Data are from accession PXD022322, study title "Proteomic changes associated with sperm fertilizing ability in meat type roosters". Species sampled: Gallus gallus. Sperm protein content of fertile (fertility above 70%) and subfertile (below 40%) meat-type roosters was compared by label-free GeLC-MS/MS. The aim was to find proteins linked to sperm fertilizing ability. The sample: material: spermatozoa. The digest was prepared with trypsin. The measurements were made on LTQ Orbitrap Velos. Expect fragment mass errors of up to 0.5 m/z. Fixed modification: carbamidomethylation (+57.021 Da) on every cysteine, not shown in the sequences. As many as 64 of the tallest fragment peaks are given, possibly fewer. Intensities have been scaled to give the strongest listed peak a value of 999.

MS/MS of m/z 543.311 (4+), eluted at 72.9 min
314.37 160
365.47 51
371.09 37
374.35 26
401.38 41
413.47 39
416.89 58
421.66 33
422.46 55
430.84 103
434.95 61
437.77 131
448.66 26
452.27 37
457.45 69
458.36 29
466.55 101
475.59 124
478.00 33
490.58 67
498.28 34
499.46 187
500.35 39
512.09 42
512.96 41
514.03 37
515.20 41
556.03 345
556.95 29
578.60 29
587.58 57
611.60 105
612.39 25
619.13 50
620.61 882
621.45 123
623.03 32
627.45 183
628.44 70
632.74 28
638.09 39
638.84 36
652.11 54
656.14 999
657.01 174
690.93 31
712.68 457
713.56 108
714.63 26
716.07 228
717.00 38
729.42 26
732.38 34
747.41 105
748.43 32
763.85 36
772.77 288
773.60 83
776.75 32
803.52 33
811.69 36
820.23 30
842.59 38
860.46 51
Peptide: KQFQSQLAELEKLPEILR, 99%
Mods: none
Chemical formula: C98H164N26O29
Theoretical neutral mass: 2169.2158 Da
Intensity explained: 69%
Backbone bonds with an ion: 8 of 17
Protein match: Outer dense fiber protein 2 (ODF2, Q5ZKK5)
Stretches of unproven order: K1-Q6, E11-K12, P14-E15, I16-R18
Labelled peaks:
y5²⁺	314.37
y3	401.38
b7²⁺	430.84
y11³⁺	437.77
b8²⁺	466.55
y12³⁺	475.59
y8²⁺	499.46
y9²⁺	556.03
y10-H2O²⁺	611.60
y10²⁺	620.61
y5	627.45
y5 isotope	628.44
y11²⁺	656.14
y12²⁺	712.68
b12²⁺	716.07
b6	747.41
b6 isotope	748.43
b13²⁺	772.77
b7	860.46